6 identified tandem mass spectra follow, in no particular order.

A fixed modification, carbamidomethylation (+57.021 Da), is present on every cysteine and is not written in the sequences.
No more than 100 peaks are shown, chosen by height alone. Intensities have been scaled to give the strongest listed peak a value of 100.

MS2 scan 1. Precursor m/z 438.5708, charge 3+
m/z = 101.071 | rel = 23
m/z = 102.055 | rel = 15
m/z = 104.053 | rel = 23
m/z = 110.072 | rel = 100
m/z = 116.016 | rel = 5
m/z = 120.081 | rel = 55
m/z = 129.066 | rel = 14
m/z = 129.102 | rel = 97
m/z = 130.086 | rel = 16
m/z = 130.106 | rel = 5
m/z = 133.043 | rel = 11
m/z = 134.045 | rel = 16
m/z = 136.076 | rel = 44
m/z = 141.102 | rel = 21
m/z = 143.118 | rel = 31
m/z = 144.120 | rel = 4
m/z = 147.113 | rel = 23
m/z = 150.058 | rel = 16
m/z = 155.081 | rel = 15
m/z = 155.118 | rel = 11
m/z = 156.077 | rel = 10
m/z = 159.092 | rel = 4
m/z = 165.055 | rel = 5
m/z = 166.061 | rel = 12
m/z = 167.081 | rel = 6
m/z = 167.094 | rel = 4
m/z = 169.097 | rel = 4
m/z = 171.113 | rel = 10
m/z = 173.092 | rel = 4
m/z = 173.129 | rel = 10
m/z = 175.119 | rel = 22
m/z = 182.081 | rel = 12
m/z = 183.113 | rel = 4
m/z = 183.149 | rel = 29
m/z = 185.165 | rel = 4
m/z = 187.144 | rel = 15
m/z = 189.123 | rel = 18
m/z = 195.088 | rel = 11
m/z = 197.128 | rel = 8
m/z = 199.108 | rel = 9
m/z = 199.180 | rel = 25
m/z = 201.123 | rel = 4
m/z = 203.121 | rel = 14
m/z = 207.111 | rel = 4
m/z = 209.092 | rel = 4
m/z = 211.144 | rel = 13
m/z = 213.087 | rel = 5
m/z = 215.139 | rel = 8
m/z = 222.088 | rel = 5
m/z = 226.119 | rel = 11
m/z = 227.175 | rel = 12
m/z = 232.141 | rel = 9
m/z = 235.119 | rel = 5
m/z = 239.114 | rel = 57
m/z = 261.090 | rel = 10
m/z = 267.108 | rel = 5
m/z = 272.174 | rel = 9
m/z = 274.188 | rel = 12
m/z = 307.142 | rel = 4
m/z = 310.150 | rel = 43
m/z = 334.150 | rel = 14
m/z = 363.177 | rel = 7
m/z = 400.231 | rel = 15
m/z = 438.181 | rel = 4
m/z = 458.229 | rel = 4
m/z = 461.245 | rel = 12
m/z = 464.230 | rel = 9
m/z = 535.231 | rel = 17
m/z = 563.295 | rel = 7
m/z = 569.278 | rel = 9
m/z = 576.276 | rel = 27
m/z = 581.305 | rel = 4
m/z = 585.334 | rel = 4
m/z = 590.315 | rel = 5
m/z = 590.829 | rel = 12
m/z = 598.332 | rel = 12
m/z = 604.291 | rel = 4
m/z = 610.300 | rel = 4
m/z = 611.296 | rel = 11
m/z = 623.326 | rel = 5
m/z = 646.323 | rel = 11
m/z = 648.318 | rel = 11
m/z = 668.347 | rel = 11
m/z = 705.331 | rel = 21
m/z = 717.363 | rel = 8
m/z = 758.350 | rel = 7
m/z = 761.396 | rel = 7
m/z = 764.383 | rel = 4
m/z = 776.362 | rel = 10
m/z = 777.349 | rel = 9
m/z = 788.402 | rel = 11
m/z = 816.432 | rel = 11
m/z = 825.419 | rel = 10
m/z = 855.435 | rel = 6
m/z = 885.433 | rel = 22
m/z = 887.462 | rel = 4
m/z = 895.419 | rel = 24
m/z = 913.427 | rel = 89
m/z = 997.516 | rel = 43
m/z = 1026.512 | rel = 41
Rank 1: THAPPGGASHIVLG
Probability: 90%
Modified residues: none
Chemical formula: C58H92N18O17
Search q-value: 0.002
Protein: Microtubule-associated protein Jupiter (NEMVEDRAFT_v1g246076, A7SLR0)
Stretches of unproven order: T1-H2, P4-S9, L13-G14
Explained peaks: 110.072 is Imm-H | 171.113 is y2-H2O | 189.123 is y2 | 239.114 is b2 | 310.150 is b3 | 563.295 is b12 2+ | 758.350 is b9-H2O | 776.362 is b9 | 885.433 is a10 | 895.419 is b10-H2O | 913.427 is b10 | 1026.512 is b11

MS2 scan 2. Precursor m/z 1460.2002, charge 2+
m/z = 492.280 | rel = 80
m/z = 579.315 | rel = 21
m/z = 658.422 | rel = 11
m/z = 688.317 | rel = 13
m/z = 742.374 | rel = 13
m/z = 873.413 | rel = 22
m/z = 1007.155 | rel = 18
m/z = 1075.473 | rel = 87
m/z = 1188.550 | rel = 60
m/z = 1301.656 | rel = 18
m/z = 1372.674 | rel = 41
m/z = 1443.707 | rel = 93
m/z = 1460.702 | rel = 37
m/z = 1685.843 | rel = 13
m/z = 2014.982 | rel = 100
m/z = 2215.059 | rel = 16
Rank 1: TSSTSLEAQGGSQEIAAILSDMYSPTFK
Probability: 90%
Modified residues: none
Chemical formula: C125H199N31O47S
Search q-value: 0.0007
Protein: MACPF domain-containing protein (NEMVEDRAFT_v1g196263, A7RF41)
Stretches of unproven order: T1-Q9, G10-Q13, E14-I15, S20-D21, P25-K28
Explained peaks: 492.280 is y4 | 579.315 is y5 | 688.317 is b7-H2O | 742.374 is y6 | 873.413 is y7 | 1075.473 is y9 | 1188.550 is y10 | 1301.656 is y11 | 1372.674 is y12 | 1443.707 is y13 | 1685.843 is y15 | 2014.982 is y19

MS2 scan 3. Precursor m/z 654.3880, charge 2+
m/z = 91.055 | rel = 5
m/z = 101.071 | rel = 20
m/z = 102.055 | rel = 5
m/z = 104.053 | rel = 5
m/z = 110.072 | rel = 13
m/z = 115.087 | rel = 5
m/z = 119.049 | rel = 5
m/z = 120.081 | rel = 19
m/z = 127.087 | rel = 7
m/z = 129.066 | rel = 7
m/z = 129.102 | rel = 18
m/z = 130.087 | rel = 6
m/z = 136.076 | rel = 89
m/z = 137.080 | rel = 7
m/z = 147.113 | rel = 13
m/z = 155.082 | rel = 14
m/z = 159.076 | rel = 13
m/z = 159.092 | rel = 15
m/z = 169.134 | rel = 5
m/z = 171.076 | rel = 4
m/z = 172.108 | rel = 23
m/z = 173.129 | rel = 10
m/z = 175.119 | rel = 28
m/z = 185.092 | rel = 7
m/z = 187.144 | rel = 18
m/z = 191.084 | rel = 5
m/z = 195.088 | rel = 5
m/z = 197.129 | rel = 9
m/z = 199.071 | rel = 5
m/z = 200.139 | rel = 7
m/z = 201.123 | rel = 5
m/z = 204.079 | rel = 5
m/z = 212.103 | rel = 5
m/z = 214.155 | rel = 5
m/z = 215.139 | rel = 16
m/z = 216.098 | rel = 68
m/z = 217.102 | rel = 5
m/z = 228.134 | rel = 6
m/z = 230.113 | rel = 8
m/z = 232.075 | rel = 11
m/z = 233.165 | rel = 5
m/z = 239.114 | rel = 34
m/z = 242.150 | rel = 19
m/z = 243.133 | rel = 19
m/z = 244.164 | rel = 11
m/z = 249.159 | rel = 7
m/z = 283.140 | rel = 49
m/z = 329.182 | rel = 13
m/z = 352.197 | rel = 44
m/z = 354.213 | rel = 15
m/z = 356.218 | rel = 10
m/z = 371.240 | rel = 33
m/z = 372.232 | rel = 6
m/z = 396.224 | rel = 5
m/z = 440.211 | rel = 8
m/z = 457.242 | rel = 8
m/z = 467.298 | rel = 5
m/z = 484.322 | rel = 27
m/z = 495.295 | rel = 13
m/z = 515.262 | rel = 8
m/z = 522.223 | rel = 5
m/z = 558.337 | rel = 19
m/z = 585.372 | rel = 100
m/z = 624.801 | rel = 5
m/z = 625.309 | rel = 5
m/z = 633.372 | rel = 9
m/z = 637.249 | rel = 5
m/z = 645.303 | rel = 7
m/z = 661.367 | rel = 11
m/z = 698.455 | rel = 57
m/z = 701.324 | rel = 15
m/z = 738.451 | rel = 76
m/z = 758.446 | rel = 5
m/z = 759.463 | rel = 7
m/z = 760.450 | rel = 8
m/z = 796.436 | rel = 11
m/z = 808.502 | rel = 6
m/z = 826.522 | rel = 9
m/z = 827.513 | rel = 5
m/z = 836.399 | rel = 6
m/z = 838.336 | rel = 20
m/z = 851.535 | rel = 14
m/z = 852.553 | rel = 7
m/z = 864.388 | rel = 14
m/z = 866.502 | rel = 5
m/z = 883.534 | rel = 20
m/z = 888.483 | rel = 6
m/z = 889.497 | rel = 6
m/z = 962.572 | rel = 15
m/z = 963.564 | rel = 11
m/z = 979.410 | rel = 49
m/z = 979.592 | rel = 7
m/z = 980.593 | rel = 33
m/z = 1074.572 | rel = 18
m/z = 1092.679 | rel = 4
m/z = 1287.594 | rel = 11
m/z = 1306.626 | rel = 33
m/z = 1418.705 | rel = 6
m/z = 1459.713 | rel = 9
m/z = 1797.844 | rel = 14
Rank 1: TNIQLPGVLGAPK
Probability: 99%
Modified residues: none
Chemical formula: C59H102N16O17
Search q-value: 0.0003
Protein: Nuclear pore complex protein Nup205 (NEMVEDRAFT_v1g137206, A7SXW2)
Stretches of unproven order: T1-N2, P6-A11
Explained peaks: 101.071 is Imm-Q | 129.102 is y1-H2O | 130.087 is y1-NH3 | 147.113 is y1 | 199.071 is b2-NH3 | 216.098 is b2 | 217.102 is b2 M+1 | 244.164 is y2 | 329.182 is b3 | 354.213 is y4-H2O | 440.211 is b4-NH3 | 457.242 is b4 | 738.451 is y8 | 851.535 is y9 | 962.572 is y10-NH3 | 979.592 is y10 | 1092.679 is y11

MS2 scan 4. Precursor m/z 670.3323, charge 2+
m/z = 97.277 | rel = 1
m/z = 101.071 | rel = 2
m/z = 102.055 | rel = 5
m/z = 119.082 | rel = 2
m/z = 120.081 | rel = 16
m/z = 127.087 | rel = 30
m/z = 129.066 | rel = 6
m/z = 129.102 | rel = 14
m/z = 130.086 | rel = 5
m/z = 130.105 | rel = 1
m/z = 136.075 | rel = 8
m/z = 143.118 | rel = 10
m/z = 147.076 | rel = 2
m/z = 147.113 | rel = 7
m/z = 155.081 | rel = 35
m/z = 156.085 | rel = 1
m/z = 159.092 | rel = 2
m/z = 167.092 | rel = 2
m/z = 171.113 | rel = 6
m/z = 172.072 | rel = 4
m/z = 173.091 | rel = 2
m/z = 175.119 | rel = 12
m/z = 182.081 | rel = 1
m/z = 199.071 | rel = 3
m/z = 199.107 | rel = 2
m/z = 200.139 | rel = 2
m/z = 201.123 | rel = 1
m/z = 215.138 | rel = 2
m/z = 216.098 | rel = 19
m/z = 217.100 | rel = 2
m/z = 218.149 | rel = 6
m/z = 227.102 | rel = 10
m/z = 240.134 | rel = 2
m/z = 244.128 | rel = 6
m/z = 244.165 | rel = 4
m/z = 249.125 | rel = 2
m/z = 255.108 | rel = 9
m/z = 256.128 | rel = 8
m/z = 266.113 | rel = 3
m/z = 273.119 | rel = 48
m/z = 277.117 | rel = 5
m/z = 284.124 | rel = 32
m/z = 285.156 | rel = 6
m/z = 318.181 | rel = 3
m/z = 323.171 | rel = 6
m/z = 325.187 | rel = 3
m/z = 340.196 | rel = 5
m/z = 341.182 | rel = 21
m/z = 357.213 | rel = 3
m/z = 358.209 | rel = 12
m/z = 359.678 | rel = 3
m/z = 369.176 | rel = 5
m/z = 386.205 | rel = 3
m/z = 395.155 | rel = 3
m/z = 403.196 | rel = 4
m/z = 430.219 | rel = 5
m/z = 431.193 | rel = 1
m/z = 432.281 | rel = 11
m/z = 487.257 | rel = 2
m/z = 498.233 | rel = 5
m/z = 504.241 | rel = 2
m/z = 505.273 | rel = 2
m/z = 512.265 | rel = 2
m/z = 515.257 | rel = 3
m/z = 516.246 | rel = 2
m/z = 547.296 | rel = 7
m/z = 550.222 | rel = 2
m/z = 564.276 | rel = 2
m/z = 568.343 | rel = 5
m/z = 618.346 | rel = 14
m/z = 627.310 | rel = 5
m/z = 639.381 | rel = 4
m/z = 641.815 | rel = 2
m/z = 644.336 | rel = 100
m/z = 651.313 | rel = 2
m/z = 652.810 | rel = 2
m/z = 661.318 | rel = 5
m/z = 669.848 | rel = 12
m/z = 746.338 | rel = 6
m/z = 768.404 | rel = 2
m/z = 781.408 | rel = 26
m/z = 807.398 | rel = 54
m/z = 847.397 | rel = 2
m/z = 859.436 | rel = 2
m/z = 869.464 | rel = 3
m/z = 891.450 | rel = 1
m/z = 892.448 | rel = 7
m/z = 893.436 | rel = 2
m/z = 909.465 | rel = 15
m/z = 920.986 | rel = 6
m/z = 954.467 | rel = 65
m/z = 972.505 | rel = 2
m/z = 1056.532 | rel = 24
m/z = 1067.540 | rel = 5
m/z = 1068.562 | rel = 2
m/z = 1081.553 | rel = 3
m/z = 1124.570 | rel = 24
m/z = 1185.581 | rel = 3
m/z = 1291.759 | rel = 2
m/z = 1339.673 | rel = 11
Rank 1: GPEFQYADTLAK
Probability: 99%
Modified residues: none
Chemical formula: C61H90N14O20
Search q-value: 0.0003
Protein: Deoxyhypusine hydroxylase (NEMVEDRAFT_v1g167688, A7S8F4)
Stretches of unproven order: A7-D8, T9-L10
Explained peaks: 101.071 is Imm-Q | 102.055 is Imm-E | 120.081 is Imm-F | 127.087 is a2 | 129.102 is y1-H2O | 130.086 is y1-NH3 | 130.105 is y1-H2O M+1 | 136.075 is Imm-Y | 147.113 is y1 | 155.081 is b2 | 156.085 is b2 M+1 | 200.139 is y2-H2O | 201.123 is y2-NH3 | 218.149 is y2 | 256.128 is a3 | 266.113 is b3-H2O | 284.124 is b3 | 403.196 is a4 | 431.193 is b4 | 432.281 is y4 | 618.346 is y6 | 641.815 is y11 2+ | 661.318 is precursor-H2O 2+ | 781.408 is y7 | 891.450 is y8-H2O | 892.448 is y8-NH3 | 909.465 is y8 | 1056.532 is y9 | 1185.581 is y10

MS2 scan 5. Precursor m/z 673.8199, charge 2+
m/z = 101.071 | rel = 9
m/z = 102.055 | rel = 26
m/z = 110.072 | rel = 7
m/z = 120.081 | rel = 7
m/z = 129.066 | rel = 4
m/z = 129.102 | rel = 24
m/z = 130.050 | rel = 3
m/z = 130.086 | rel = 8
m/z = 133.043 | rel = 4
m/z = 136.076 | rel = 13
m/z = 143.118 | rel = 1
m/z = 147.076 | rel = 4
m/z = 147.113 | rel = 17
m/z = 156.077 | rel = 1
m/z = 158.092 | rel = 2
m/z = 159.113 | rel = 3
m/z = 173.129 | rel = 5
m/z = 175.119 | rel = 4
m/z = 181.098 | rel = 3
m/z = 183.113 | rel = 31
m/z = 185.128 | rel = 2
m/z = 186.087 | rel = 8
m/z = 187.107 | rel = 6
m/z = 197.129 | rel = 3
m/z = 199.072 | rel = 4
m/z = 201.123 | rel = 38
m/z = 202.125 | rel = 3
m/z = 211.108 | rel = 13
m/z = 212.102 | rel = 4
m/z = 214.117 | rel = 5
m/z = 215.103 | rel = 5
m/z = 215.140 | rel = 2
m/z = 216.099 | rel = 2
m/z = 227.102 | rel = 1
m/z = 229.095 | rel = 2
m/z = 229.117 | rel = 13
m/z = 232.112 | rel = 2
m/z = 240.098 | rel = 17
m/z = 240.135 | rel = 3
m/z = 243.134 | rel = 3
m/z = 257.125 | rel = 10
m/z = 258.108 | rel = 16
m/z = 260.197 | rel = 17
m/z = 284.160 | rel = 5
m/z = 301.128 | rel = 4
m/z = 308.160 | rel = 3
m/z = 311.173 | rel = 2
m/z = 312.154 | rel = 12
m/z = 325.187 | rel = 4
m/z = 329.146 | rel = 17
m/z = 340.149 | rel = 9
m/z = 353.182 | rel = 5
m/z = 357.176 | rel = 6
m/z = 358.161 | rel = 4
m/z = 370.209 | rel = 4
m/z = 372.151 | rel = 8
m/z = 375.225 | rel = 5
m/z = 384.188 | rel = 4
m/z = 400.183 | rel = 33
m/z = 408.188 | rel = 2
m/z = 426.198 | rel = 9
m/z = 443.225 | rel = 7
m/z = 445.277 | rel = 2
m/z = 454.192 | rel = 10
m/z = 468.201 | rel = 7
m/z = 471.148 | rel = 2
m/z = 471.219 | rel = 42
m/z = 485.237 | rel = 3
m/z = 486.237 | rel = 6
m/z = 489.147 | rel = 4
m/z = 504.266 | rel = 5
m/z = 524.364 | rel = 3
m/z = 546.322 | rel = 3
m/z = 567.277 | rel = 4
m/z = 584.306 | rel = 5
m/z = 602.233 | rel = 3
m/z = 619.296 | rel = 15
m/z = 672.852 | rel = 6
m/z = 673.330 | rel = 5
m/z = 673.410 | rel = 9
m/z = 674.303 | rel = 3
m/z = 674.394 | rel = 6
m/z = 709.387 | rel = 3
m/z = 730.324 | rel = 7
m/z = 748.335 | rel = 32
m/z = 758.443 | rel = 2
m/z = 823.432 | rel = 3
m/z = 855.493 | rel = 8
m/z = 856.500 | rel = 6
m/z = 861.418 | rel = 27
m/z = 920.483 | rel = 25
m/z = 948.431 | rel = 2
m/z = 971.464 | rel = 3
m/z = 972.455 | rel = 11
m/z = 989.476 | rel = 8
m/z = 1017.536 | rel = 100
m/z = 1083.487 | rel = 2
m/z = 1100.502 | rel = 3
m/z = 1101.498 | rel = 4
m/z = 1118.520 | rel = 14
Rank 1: EVEQIEDEDLK
Probability: 99%
Modified residues: none
Chemical formula: C56H91N13O25
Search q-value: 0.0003
Stretches of unproven order: E1-V2
Explained peaks: 101.071 is Imm-Q | 102.055 is a1 | 129.102 is y1-H2O | 130.086 is y1-NH3 | 147.113 is y1 | 201.123 is a2 | 202.125 is a2 M+1 | 211.108 is b2-H2O | 229.117 is b2 | 260.197 is y2 | 340.149 is b3-H2O | 357.176 is int(VEQ) | 358.161 is b3 | 375.225 is y3 | 486.237 is y8-H2O 2+ | 489.147 is int(EDED) | 504.266 is y4 | 619.296 is y5 | 730.324 is y6-H2O | 748.335 is y6 | 861.418 is y7 | 971.464 is y8-H2O | 972.455 is y8-NH3 | 989.476 is y8 | 1100.502 is y9-H2O | 1101.498 is y9-NH3 | 1118.520 is y9

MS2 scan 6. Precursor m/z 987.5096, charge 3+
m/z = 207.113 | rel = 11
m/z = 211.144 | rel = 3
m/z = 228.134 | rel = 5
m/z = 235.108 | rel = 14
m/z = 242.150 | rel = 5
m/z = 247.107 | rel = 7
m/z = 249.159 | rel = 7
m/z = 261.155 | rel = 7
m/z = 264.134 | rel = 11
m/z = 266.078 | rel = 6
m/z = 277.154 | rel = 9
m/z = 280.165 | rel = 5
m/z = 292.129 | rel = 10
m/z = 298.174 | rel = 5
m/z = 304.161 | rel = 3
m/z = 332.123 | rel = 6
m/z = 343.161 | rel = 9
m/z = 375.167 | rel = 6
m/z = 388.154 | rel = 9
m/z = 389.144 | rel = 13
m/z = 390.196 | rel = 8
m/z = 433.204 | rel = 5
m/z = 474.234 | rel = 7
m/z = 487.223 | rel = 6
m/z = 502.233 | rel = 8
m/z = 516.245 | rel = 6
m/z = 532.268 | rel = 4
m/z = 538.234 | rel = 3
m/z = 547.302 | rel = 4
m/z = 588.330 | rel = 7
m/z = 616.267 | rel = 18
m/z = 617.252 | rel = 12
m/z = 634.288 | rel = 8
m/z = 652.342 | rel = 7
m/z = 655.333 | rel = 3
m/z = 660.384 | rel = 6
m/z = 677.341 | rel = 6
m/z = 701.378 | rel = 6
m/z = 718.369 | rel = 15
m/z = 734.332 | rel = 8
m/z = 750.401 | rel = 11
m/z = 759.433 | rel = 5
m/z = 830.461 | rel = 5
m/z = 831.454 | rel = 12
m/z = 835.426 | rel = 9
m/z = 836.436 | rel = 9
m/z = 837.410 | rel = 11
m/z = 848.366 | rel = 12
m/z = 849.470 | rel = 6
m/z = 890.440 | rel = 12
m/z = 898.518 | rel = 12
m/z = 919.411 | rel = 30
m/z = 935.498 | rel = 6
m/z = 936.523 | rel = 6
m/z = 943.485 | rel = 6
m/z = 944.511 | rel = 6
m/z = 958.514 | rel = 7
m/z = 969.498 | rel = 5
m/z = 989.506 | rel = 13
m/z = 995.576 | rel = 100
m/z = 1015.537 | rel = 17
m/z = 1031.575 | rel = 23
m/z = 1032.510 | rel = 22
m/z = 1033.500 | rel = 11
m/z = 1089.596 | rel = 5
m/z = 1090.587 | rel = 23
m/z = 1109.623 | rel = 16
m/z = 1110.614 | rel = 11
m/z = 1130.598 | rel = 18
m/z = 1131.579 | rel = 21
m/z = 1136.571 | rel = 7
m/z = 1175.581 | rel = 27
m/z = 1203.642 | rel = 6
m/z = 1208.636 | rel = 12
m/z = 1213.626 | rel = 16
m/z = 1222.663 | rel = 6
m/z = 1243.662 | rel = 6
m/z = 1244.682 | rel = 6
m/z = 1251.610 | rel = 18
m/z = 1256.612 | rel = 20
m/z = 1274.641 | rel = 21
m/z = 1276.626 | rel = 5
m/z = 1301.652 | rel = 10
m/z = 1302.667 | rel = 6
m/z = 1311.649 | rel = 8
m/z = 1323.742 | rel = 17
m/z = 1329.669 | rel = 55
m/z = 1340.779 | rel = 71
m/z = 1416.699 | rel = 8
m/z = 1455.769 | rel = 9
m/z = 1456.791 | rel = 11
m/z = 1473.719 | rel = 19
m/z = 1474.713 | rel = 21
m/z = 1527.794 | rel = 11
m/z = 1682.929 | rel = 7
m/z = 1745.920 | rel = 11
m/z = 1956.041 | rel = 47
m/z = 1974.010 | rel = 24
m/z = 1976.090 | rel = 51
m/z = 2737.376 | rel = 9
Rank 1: QYGLALLNAADLMIGSPTVLANSDVEER
Probability: 98%
Modified residues: none
Chemical formula: C128H210N34O44S
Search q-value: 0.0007
Protein: Aspartate dehydrogenase domain-containing protein (NEMVEDRAFT_v1g166591, A7S563)
Stretches of unproven order: Q1-Y2, G3-L7, N8-A9, M13-I14, P17-T18, S23-D24, E27-R28
Explained peaks: 242.150 is int(GLA) | 264.134 is a2 | 280.165 is int(PTV-H2O) | 292.129 is b2 | 298.174 is int(PTV) | 304.161 is y2 | 332.123 is b3-NH3 | 343.161 is int(GSPT) | 433.204 is y3 | 516.245 is b5-NH3 | 532.268 is y4 | 734.332 is y6 | 759.433 is b7 | 848.366 is y7 | 919.411 is y8 | 944.511 is b9 | 1015.537 is b10 | 1032.510 is y9 | 1130.598 is b11 | 1131.579 is y10 | 1243.662 is b12 | 1311.649 is y12-H2O | 1329.669 is y12 | 1416.699 is y13 | 1473.719 is y14 | 1474.713 is y14 M+1 | 1527.794 is b15-NH3

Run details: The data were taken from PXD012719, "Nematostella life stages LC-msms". This one is from Nematostella vectensis. Proteolysis was carried out with trypsin. Instrument for these spectra: Q Exactive. Note that fragments of known charge are reported as if singly charged.